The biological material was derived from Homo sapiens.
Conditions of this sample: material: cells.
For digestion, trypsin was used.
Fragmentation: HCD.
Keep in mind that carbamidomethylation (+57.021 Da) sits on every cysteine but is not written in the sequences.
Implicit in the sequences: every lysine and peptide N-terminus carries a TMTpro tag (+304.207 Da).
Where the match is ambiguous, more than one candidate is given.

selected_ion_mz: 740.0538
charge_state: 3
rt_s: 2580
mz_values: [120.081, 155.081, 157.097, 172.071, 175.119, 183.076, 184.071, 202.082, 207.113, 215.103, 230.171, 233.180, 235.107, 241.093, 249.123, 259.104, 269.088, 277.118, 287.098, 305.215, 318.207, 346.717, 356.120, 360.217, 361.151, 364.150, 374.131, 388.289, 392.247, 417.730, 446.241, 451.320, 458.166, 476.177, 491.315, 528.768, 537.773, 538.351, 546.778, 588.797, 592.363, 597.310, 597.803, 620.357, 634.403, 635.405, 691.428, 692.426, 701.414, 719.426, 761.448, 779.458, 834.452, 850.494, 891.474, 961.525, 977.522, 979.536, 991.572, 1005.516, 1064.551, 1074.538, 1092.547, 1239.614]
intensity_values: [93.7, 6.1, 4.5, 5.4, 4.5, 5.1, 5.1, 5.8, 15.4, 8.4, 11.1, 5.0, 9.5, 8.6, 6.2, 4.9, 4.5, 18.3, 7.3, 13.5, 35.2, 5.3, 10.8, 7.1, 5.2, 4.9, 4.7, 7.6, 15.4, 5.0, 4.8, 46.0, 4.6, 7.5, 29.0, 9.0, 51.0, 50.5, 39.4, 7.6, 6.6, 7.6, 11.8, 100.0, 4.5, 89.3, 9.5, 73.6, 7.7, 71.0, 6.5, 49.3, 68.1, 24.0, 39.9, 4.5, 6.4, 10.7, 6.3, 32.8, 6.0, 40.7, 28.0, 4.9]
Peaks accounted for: 451.320 y1 +K, 538.351 y2 +S, 635.405 y3 +P, 318.207 y3(2+), 692.426 y4 +G, 346.717 y4(2+), 779.458 y5 +S, 850.494 y6 +A, 979.536 y7 +E, 392.247 b1 +S, 491.315 b2 +V, 620.357 b3 +E, 719.426 b4 +V, 834.452 b5 +D, 891.474 b6 +G, 1005.516 b7 +N, 1092.547 b8 +S, 1239.614 b9 +F, 761.448 y5-18, 961.525 y7-18, 701.414 b4-18, 1074.538 b8-18, 592.363 a3, 691.428 a4, 977.522 a7, 1064.551 a8, 155.081 internal GP, 172.071 internal GN, 184.071 internal NS-18, 202.082 internal NS, 207.113 internal SF-28, 215.103 internal VD, 235.107 internal SF, 241.093 internal GNS-18, 249.123 internal FE-28, 259.104 internal GNS, 277.118 internal FE, 287.098 internal DGN, 364.150 internal SFE, 374.131 internal DGNS, 120.081 imm F, 305.215 whole tag
Candidate sequences:
1. SVEVDGNSFEASGPSK	99%
Modifications: only the fixed ones
Chemical formula: C83[13C]14H154N20[15N]4O34
Bond coverage: 15 of 15
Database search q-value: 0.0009
Protein: Interleukin enhancer-binding factor 3 (ILF3, Q12906)
Organism: Homo sapiens